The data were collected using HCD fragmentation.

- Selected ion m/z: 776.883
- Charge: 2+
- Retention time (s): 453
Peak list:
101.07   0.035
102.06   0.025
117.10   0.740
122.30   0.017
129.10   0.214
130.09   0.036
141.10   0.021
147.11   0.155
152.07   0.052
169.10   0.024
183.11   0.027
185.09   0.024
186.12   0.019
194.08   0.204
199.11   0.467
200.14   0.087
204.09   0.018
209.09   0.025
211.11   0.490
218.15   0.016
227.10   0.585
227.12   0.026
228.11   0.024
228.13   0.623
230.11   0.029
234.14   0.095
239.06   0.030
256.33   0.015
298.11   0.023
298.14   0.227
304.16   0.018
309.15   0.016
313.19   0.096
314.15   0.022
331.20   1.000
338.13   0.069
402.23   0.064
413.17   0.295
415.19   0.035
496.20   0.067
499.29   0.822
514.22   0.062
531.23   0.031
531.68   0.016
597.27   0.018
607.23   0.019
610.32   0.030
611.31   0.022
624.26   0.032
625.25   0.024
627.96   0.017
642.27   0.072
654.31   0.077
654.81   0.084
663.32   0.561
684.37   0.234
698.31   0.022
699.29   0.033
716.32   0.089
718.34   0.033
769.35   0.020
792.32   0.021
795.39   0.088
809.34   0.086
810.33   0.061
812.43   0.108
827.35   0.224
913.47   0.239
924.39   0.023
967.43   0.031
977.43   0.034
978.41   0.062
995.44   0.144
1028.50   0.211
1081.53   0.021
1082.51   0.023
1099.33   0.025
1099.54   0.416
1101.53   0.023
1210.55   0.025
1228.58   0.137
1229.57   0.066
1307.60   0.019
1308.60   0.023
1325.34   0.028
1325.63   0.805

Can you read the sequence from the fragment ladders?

The precursor is at m/z 776.883, its charge is 2+, and its neutral mass is 1551.751 Da.

Reading the y ions from the C-terminus, with water plus a proton (19.018) as the start:
y1 147.11: +128.09 = K
y2 234.14: +87.03 = S
y3 331.20: +97.06 = P
y4 402.23: +71.03 = A
y5 499.29: +97.06 = P
y7 684.37: +185.08 = maybe A + N, or G + Q; order not shown
y8 812.43: +128.06 = Q
y9 913.47: +101.04 = T
y10 1028.50: +115.03 = D
y11 1099.54: +71.04 = A
y12 1228.58: +129.04 = E
y13 1325.63: +97.05 = P
The gap from the last y ion to the whole peptide (MH+) is 227.13, which corresponds to maybe A + R, or L/I + N, or Q + V; order not shown

These steps get as far as [227.13]PEADTQ[185.08]PAPSK, leaving the gaps open.

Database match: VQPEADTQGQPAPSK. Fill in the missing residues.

The gap of 227.13 is VQ, calculated 227.127.
The gap of 185.08 is GQ, calculated 185.080.
The peptide's calculated mass is 1551.753 Da.

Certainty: 0.99
Fragment ions:
101.07	immonium Q
102.06	immonium E
129.10	y_1-H2O
130.09	y_1-NH3
141.10	internal PA-CO
147.11	y_1
169.10	internal PA
185.09	internal PS
199.11	internal PE-CO
200.14	a_2
209.09	internal PE-H2O
211.11	b_2-NH3
227.10	internal PE
228.13	b_2
230.11	internal TQ
234.14	y_2
298.14	internal PEA
313.19	y_3-H2O
314.15	internal QGQ
331.20	y_3
402.23	y_4
413.17	internal PEAD
415.19	internal TQGQ
499.29	y_5
610.32	y_6-NH3
642.27	internal PEADTQ
654.31	y_13-H2O 2+
654.81	y_13-NH3 2+
663.32	y_13 2+
684.37	y_7
718.34	y_14-H2O 2+
795.39	y_8-NH3
812.43	y_8
913.47	y_9
1028.50	y_10
1081.53	y_11-H2O
1082.51	y_11-NH3
1099.54	y_11
1228.58	y_12
1308.60	y_13-NH3
1325.63	y_13